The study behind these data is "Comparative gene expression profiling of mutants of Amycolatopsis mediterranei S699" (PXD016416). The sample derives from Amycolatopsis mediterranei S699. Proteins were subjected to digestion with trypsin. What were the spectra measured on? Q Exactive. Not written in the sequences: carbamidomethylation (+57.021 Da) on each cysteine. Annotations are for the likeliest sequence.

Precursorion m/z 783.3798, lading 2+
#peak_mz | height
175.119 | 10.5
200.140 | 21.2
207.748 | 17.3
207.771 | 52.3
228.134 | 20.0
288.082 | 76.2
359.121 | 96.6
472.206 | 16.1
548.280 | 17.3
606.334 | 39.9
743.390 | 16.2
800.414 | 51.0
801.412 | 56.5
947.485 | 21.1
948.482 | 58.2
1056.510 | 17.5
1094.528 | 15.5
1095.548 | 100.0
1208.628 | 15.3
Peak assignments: y1 at 175.119, y5 at 606.334, y6 at 743.390, y7 at 800.414, y8 at 947.485, b3 at 288.082, b4 at 359.121, b5 at 472.206, int NI-CO at 200.140, int NI at 228.134
Assignment: DGDAIFFGHGFNIR [99%]
PTMs: none; Calculated monoisotopic mass: 1564.7423 Da; Matched intensity: 51%; Bonds covered: 8 of 13; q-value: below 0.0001; Precursor neutral mass: 1564.745 Da